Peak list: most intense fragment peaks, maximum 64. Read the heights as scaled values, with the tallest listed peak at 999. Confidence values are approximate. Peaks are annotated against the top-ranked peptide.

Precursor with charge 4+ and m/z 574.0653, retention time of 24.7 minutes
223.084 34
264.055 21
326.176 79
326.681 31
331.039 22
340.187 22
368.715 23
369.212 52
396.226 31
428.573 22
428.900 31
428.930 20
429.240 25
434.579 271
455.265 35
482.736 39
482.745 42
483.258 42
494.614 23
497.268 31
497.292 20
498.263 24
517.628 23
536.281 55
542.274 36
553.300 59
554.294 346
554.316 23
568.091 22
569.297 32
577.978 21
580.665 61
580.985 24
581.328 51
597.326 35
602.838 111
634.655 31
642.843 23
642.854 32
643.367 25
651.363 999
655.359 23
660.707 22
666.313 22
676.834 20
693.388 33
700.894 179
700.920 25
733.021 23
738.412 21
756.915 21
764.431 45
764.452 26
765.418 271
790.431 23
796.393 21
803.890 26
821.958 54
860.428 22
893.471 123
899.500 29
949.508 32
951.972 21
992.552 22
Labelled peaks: [(553.300, "y9^2+"), (602.838, "y10^2+ +V"), (651.363, "y11^2+ +P"), (434.579, "y11^3+"), (700.894, "y12^2+ +V"), (765.418, "y13^2+ +E"), (821.958, "y14^2+ +I"), (580.665, "y15^3+ +P"), (949.508, "y17^2+ +TG"), (396.226, "b4"), (497.268, "b5 +T"), (554.294, "b6 +G"), (764.431, "b8 +PI"), (893.471, "b9 +E"), (992.552, "b10 +V"), (642.854, "y11-NH3^2+"), (756.915, "y13-NH3^2+"), (536.281, "b6-H2O"), (340.187, "int(PIE)"), (369.212, "int(TGPI)"), (483.258, "int(PQVTG)")]
Top candidate: APQVTGPIEVPVVRTEERKTS, probability 0.90
Formula: C99H169N29O33
Theoretical neutral mass: 2292.2438 Da
Bonds covered: 9 of 20
From protein: Cysteine-rich protein 2 (Crip2, Q9DCT8)
Residues: 84-104
Protein's organism: Mus musculus

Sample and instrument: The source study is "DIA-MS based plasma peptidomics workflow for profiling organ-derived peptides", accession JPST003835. In terms of species, the sample is from Mus musculus. The study builds a DIA-MS peptidomics workflow for mouse plasma, using organ-derived peptides to make empirical spectral libraries. Peptide extracts from plasma and eleven organs were acquired by DDA and DIA, used to build libraries, and then applied to plasma DIA data. The sample: material: kidney; extract: endogenous peptide extract. Measurement was carried out with no protease digestion. Mass spectrometer: timsTOF HT.